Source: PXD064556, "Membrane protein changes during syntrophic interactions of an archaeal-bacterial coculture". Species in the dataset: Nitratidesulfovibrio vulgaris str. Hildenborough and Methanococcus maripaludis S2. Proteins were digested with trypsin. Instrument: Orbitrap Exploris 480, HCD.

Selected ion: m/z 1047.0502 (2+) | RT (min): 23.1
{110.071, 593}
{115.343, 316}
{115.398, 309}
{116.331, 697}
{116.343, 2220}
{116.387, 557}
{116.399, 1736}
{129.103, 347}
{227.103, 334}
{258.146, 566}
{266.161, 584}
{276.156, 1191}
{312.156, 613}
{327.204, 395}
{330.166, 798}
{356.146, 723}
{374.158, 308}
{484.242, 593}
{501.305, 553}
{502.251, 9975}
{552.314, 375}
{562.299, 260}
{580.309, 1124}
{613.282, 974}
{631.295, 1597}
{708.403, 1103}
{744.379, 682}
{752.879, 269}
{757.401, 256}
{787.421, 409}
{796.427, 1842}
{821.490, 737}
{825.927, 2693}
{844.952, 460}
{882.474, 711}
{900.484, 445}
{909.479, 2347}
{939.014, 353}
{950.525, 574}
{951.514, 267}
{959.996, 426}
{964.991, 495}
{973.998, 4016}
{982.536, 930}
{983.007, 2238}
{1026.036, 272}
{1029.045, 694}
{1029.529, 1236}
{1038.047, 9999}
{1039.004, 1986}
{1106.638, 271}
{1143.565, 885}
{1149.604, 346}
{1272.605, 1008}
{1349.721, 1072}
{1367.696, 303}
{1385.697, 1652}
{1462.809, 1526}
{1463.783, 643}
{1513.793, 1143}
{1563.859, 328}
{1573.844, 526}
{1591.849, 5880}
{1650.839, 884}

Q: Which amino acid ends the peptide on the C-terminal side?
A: The residue is lysine (K).

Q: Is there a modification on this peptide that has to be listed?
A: No, there is none to report.

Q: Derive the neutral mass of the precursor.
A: 2092.086 Da = 2 × (m/z − 1.00728).

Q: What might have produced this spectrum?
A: ESLIHKIERNEIEPEEK, 99%

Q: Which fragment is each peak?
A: 1038.047 prec-H2O 2+; 502.251 y4; 1591.849 b13; 973.998 b16 2+; 825.927 y13 2+; 909.479 b15 2+; 796.427 b13 2+; 1385.697 y11; 631.295 y5; 1462.809 b12; 276.156 y2; 1513.793 y12; 580.309 b5; 708.403 b6; 1349.721 b11; 1272.605 y10; 613.282 y5-H2O; 982.536 y16 2+; 1143.565 y9; 1650.839 y13; 330.166 b3; 821.490 b7; 356.146 EPE internal; 882.474 y14 2+; 744.379 y6; 312.156 b3-H2O; 110.071 immonium H; 484.242 y4-H2O; 266.161 HK internal; 950.525 b8; 258.146 y2-H2O; 1573.844 b13-H2O; 964.991 b16-H2O 2+; 844.952 b14 2+; 787.421 b13-H2O 2+; 552.314 a5; 939.014 y15 2+; 129.103 y1-H2O; 227.103 EP internal; 1563.859 a13; 1367.696 y11-H2O; 1106.638 b9; 562.299 b5-H2O; 757.401 y12 2+

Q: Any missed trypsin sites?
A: Uncut after K6 and R9; total 2.

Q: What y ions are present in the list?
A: y2, y4, y5, y6, y9, y10, y11, y12, y13, y14, y15 and y16.

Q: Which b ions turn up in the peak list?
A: b3, b5, b6, b7, b8, b9, b11, b12, b13, b14, b15 and b16.